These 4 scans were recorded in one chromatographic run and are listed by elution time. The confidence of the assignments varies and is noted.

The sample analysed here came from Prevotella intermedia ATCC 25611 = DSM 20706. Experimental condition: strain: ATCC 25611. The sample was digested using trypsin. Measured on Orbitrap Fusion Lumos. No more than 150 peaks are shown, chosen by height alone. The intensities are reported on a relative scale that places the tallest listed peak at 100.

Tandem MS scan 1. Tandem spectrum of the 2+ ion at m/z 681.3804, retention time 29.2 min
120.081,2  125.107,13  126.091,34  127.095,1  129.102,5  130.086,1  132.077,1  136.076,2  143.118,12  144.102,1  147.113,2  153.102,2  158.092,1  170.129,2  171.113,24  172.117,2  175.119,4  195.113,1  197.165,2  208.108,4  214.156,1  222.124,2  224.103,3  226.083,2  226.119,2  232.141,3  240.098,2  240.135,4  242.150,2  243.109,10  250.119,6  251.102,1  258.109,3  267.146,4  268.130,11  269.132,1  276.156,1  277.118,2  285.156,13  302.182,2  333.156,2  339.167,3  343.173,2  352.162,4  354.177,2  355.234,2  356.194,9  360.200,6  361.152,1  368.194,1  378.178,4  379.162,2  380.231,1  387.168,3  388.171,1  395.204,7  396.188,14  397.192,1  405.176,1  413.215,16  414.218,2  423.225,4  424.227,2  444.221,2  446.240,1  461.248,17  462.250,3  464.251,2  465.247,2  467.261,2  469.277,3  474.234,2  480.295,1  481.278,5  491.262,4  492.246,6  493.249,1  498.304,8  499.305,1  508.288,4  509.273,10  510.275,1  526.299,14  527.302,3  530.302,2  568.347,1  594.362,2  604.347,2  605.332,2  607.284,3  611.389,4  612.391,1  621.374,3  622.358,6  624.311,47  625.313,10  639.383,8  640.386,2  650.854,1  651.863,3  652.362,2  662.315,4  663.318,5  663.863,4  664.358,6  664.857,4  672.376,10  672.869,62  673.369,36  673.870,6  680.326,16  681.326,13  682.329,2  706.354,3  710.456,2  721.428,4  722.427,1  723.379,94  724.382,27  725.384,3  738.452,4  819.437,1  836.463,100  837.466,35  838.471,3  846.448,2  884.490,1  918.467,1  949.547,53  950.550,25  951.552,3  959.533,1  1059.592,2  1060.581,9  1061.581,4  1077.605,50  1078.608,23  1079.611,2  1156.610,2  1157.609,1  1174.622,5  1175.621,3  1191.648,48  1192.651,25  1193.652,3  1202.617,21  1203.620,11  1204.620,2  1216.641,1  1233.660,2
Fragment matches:
mz,ion
175.119,y1 +R
232.141,y2 +G
360.200,y3 +Q
461.248,y4 +T
624.311,y5 +Y
723.379,y6 +V
836.463,y7 +I
949.547,y8 +L
1077.605,y9 +Q
1191.648,y10 +N
171.113,b1 +(ac)-K
285.156,b2 +N
413.215,b3 +Q
526.299,b4 +L
639.383,b5 +I
738.452,b6 +V
158.092,y1-NH3
343.173,y3-NH3
444.221,y4-NH3
607.284,y5-NH3
706.354,y6-NH3
819.437,y7-NH3
1059.592,y9-H2O
1060.581,y9-NH3
530.302,y9-H2O 2+
1174.622,y10-NH3
267.146,b2-H2O
268.130,b2-NH3
395.204,b3-H2O
396.188,b3-NH3
508.288,b4-H2O
509.273,b4-NH3
621.374,b5-H2O
622.358,b5-NH3
721.428,b6-NH3
884.490,b7-NH3
143.118,a1
498.304,a4
611.389,a5
710.456,a6
672.376,precursor-H2O 2+
672.869,precursor-NH3 2+
214.156,int(QL-CO)
242.150,int(QL)
243.109,int(NQ)
355.234,int(QLI)
356.194,int(NQL)
469.277,int(NQLI)
492.246,int(VYTQ)
136.076,immonium Y
172.117,b1 iso1
269.132,b2-NH3 iso1
397.192,b3-NH3 iso1
414.218,b3 iso1
462.250,y4 iso1
493.249,int(VYTQ) iso1
499.305,a4 iso1
510.275,b4-NH3 iso1
527.302,b4 iso1
612.391,a5 iso1
625.313,y5 iso1
640.386,b5 iso1
673.369,precursor-NH3 2+ iso1
673.870,precursor-NH3 2+ iso2
722.427,b6-NH3 iso1
724.382,y6 iso1
725.384,y6 iso2
837.466,y7 iso1
838.471,y7 iso2
950.550,y8 iso1
951.552,y8 iso2
1061.581,y9-NH3 iso1
1078.608,y9 iso1
1079.611,y9 iso2
1175.621,y10-NH3 iso1
1192.651,y10 iso1
1193.652,y10 iso2
Best match: (ac)-KNQLIVYTQGR (high, 90%)
Calculated monoisotopic mass: 1360.7463 Da
Neutral mass: 1360.746 Da

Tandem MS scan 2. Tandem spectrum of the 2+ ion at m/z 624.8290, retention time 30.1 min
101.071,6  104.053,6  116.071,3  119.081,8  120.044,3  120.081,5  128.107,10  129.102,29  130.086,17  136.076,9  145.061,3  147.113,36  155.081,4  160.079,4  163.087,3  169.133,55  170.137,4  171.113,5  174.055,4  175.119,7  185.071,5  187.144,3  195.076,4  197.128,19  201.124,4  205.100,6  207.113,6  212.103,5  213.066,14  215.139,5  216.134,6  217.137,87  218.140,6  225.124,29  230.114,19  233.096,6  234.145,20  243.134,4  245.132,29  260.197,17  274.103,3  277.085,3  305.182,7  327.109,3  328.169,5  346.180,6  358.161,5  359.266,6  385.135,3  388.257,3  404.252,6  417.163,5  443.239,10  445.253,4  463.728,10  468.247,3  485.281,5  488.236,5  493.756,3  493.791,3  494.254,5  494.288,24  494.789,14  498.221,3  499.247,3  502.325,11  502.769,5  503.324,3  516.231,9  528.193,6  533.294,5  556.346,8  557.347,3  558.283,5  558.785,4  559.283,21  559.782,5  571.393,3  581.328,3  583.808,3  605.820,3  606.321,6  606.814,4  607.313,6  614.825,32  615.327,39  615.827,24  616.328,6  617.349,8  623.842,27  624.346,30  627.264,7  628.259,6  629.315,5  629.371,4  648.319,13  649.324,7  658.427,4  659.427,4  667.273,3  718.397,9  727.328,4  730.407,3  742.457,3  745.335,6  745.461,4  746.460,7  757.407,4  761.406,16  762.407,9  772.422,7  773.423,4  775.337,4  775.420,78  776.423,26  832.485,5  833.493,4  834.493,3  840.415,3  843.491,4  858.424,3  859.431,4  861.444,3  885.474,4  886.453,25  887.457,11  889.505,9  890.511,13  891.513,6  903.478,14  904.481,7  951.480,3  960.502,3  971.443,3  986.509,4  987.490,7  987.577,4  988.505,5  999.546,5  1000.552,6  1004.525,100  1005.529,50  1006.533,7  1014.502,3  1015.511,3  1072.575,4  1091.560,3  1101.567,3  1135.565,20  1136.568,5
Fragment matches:
mz,ion
147.113,y1 +K
260.197,y2 +I
359.266,y3 +V
502.325,y4 +E(me)
617.349,y5 +D
718.397,y6 +T
775.420,y7 +G
903.478,y8 +Q
1004.525,y9 +T
502.769,y9 2+
1135.565,y10 +M
245.132,b2 +IM
346.180,b3 +T
129.102,y1-H2O
130.086,y1-NH3
757.407,y7-H2O
885.474,y8-H2O
886.453,y8-NH3
443.239,y8-H2O 2+
986.509,y9-H2O
987.490,y9-NH3
493.756,y9-H2O 2+
494.254,y9-NH3 2+
559.283,y10-H2O 2+
328.169,b3-H2O
971.443,b9-H2O
217.137,a2
205.100,int(MT-CO)
212.103,int(TQ-H2O)
215.139,int(E(me)V-CO)
225.124,int(E(me)V-H2O)
230.114,int(TQ)
233.096,int(MT)
243.134,int(E(me)V)
274.103,int(GTD)
358.161,int(DE(me)V)
417.163,int(GTDE(me))
101.071,immonium Q
104.053,immonium M
218.140,a2 iso1
503.324,y4 iso1
559.782,y10-H2O 2+ iso1
776.423,y7 iso1
887.457,y8-NH3 iso1
904.481,y8 iso1
1005.529,y9 iso1
1006.533,y9 iso2
1136.568,y10 iso1
Best match: IMTQGTDE(me)VIK (high, 90%)
Calculated monoisotopic mass: 1247.6431 Da
Neutral mass: 1247.643 Da

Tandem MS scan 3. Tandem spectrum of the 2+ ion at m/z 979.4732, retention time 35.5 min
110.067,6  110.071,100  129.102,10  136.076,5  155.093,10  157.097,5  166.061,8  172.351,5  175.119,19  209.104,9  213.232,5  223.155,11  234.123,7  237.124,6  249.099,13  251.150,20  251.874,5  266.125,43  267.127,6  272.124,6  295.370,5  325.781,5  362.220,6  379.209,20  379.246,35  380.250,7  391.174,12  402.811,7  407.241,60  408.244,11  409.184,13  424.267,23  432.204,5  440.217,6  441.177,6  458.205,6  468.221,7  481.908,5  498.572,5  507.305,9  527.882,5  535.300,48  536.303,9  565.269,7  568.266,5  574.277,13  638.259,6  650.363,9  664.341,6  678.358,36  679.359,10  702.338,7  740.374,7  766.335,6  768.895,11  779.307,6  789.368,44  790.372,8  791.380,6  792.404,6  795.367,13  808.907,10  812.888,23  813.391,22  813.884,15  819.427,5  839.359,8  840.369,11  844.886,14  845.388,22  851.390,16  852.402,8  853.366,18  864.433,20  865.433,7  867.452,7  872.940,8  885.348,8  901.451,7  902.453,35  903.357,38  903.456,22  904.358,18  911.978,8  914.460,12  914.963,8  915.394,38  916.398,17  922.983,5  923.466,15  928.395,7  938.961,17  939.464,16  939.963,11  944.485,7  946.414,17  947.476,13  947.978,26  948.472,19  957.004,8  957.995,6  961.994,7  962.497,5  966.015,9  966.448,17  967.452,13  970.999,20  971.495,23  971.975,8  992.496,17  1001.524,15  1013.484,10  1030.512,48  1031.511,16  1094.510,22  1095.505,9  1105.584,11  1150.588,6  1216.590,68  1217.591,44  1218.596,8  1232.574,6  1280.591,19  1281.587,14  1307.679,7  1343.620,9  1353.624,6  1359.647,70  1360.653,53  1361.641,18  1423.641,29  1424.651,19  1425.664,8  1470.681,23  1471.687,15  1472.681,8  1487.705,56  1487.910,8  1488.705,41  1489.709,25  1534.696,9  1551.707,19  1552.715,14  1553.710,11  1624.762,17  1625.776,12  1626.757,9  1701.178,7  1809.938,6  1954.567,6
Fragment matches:
mz,ion
175.119,y1 +R
766.335,y6
853.366,y7 +S
966.448,y8 +L
1094.510,y9 +Q
1280.591,y10 +W
1423.641,y11 +E(me)
1551.707,y12 +Q
844.886,y13 2+ +H
157.097,b2 +GV
407.241,b4 +IH
535.300,b5 +Q
678.358,b6 +E(me)
864.433,b7 +W
992.496,b8 +Q
1105.584,b9 +L
574.277,y5-CH4SO
702.338,y6-CH4SO
789.368,y7-CH4SO
902.453,y8-CH4SO
1030.512,y9-CH4SO
1216.590,y10-CH4SO
1359.647,y11-CH4SO
1487.705,y12-CH4SO
1624.762,y13-CH4SO
812.888,y13-CH4SO 2+
129.102,a2
379.246,a4
507.305,a5
650.363,a6
947.476,precursor-CH4SO 2+
379.209,int(IHQ)
391.174,int(HQE(me)-H2O)
409.184,int(HQE(me))
458.205,int(QE(me)W)
110.071,immonium H
380.250,a4 iso1
408.244,b4 iso1
536.303,b5 iso1
679.359,b6 iso1
790.372,y7-CH4SO iso1
791.380,y7-CH4SO iso2
813.391,y13-CH4SO 2+ iso1
845.388,y13 2+ iso1
865.433,b7 iso1
903.456,y8-CH4SO iso1
947.978,precursor-CH4SO 2+ iso1
948.472,precursor-CH4SO 2+ iso2
967.452,y8 iso1
1031.511,y9-CH4SO iso1
1095.505,y9 iso1
1217.591,y10-CH4SO iso1
1218.596,y10-CH4SO iso2
1281.587,y10 iso1
1360.653,y11-CH4SO iso1
1424.651,y11 iso1
1425.664,y11 iso2
1488.705,y12-CH4SO iso1
1489.709,y12-CH4SO iso2
1552.715,y12 iso1
1553.710,y12 iso2
1625.776,y13-CH4SO iso1
Best match: GVIHQE(me)WQLSQNAM(ox)MR (low, 50%); GVIHQE(me)WQLSQNAMM(ox)R (low, 40%)
Neutral mass: 1956.932 Da

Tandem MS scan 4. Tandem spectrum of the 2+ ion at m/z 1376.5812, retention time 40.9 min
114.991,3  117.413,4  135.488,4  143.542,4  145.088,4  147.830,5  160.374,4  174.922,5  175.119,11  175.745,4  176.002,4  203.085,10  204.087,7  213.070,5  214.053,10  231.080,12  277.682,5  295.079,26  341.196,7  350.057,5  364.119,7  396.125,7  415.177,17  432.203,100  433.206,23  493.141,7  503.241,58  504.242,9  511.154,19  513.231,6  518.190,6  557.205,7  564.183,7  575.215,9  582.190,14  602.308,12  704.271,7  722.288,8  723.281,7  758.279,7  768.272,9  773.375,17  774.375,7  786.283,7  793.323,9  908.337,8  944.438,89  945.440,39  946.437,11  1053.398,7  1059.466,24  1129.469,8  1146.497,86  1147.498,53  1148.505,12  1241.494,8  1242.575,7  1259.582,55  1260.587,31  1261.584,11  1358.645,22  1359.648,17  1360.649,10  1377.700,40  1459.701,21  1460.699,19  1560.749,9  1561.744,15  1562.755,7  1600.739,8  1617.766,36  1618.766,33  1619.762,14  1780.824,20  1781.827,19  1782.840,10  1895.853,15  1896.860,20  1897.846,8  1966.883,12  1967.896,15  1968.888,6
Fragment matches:
mz,ion
175.119,y1 +R
432.203,y3 +PC(cam)
503.241,y4 +A
602.308,y5 +V
773.375,y7 +GN
944.438,y9 +GN
1059.466,y10 +D
1146.497,y11 +S
1259.582,y12 +I
1358.645,y13 +V
415.177,y3-NH3
1129.469,y11-NH3
433.206,y3 iso1
504.242,y4 iso1
774.375,y7 iso1
945.440,y9 iso1
946.437,y9 iso2
1147.498,y11 iso1
1148.505,y11 iso2
1260.587,y12 iso1
1261.584,y12 iso2
1359.648,y13 iso1
1360.649,y13 iso2
Best match: M(ox)MTDAGFADYGTN(deam)VISDGNGNVAPC(cam)R isolated at M+2 (high, 90%)
Calculated monoisotopic mass: 2749.1418 Da
Neutral mass: 2751.148 Da (M+2 peak)